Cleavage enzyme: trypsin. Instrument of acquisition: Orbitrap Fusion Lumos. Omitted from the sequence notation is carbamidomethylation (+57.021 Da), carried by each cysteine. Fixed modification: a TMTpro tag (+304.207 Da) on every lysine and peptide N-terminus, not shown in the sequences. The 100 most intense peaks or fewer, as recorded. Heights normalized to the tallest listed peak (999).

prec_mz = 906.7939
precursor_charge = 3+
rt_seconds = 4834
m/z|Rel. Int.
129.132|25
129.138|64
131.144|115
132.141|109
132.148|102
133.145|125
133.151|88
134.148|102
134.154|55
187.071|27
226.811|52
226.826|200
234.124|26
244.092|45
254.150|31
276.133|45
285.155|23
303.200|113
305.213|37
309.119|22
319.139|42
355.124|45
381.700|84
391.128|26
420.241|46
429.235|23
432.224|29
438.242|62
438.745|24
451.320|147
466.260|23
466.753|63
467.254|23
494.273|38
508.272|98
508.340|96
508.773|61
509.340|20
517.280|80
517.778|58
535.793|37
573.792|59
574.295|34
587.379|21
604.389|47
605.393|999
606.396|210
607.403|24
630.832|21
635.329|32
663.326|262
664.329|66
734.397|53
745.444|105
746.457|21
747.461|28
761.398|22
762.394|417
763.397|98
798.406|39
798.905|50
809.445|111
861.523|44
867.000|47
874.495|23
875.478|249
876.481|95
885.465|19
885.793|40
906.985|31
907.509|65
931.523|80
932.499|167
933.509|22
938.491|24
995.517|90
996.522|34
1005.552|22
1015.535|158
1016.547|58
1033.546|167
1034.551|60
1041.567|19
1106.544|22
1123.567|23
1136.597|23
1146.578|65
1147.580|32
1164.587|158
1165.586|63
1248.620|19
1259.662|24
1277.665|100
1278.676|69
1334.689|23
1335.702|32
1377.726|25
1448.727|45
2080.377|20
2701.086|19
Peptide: DNEVLGTMIGNFQGEGM(+15.99)PGK
P(correct): 99%
Formula: C104[13C]14H190N26[15N]4O38S2; Precursor mass error: -1.9 ppm; Backbone bonds with an ion: 17 of 19
Peak annotations: 605.393 (y3), 762.394 (b4), 663.326 (b3), 875.478 (b5), 606.396 (y3 M+1), 932.499 (b6), 1033.546 (b7), 1015.535 (b7-H2O), 1164.587 (b8), 451.320 (y1), 133.145 (reporter), 131.144 (reporter), 303.200 (y3++), 809.445 (y5), 132.141 (reporter), 134.148 (reporter), 132.148 (reporter), 1277.665 (b9), 763.397 (b4 M+1), 508.340 (y2), 876.481 (b5 M+1), 995.517 (y7), 133.151 (reporter), 1278.676 (b9 M+1), 664.329 (b3 M+1), 1146.578 (b8-H2O), 129.138 (reporter), 1165.586 (b8 M+1), 1034.551 (b7 M+1), 1016.547 (b7-H2O M+1), 134.154 (reporter), 734.397 (a4), 420.241 (b1), 276.133 (int(FQ)), 244.092 (int(NE)), 1448.727 (b11), 319.139 (int(GNF)), 885.793 (parent-CH4SO+++ M+1), 305.213 (tag ion), 996.522 (y7 M+1), 635.329 (a3), 1147.580 (b8-H2O M+1), 1335.702 (b10 M+1), 432.224 (int(IGNF)), 187.071 (int(GE)), 391.128 (int(GEGM(+15.99))), 129.132 (reporter), 607.403 (y3 M+2), 1259.662 (b9-H2O), 938.491 (y6), 1136.597 (a8), 285.155 (int(IGN)), 874.495 (y6-CH4SO), 1334.689 (b10), 1123.567 (y8), 933.509 (b6 M+1), 1106.544 (y8-NH3), 1005.552 (a7), 587.379 (y3-H2O), 509.340 (y2 M+1), 885.465 (parent-CH4SO+++)